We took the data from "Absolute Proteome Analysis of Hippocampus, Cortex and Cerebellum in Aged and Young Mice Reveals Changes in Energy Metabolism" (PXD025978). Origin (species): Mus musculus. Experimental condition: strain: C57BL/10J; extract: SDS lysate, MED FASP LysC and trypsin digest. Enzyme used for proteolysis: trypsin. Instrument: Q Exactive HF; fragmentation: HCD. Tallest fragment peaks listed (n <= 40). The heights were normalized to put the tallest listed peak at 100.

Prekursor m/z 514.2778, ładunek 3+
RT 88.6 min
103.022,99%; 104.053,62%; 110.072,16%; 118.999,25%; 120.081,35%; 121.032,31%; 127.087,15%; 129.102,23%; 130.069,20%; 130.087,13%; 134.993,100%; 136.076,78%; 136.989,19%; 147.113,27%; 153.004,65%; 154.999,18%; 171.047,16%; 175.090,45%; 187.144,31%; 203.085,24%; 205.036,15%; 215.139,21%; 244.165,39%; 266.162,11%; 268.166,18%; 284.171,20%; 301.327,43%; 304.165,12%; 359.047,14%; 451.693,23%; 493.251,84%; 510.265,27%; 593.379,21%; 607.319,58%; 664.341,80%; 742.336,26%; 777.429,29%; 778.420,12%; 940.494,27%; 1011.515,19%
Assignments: 147.113 y1 +K | 284.171 y2 +H | 510.265 y4 +PE | 607.319 y5 +P | 304.165 y5++ | 664.341 y6 +G | 777.429 y7 +L | 940.494 y8 +Y | 1011.515 y9 +A | 203.085 b2 +MA | 129.102 y1-H2O | 130.087 y1-NH3 | 266.162 y2-H2O | 175.090 a2 | 268.166 int. LGP | 104.053 immonium M | 110.072 immonium H | 136.076 immonium Y
Likeliest peptide: MATLLAYLGPPEHK
Conf.: 0.99
Close rivals: n/a
Mods: none; Chemical formula: C71H113N17O19S; Calculated mass: 1539.8119 Da; Precursor error: -0.2 ppm; Share of listed intensity explained: 43%; Bonds covered: 9 of 13; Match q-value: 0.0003; Taxon: Mus musculus